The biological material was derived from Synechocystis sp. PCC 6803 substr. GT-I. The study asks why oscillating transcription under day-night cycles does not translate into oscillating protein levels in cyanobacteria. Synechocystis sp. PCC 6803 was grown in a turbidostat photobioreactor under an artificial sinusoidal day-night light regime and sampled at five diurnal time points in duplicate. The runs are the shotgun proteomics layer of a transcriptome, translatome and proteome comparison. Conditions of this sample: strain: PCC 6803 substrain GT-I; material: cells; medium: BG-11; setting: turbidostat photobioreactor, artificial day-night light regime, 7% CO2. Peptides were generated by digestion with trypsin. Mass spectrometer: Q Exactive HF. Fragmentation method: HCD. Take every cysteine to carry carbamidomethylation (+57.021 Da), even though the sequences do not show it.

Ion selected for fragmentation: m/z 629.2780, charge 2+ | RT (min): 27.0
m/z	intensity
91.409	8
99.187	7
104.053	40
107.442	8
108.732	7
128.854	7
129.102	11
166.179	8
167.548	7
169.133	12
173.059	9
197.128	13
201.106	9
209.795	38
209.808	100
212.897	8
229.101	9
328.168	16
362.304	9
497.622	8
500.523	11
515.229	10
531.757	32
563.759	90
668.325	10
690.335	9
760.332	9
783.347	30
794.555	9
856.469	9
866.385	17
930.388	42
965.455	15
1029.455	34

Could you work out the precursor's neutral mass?
By the relation M = (m/z − 1.00728) × 2, M is 1256.541 Da.

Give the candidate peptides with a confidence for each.
MPVM(+15.99)DGYEATK
Est. probability: 99%

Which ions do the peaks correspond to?
104.053 [Imm-M]; 129.102 [y1-18]; 169.133 [int. PV-28]; 197.128 [int. PV]; 201.106 [a2]; 229.101 [b2]; 328.168 [b3]; 515.229 [y9^2]; 531.757 [y10-64^2]; 563.759 [y10^2]; 668.325 [y6]; 783.347 [y7]; 866.385 [y8-64]; 930.388 [y8]; 965.455 [y9-64]; 1029.455 [y9]

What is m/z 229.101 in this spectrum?
The m/z 229.101 peak is b2, meaning the first 2 residues (MP), charge 1+.

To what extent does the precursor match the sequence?
Against the calculated m/z of 629.2781, the error is -0.2 ppm.

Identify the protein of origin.
Circadian input-output histidine kinase CikA (sll1672, P72791), residues 683 to 693.

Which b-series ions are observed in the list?
b2 and b3.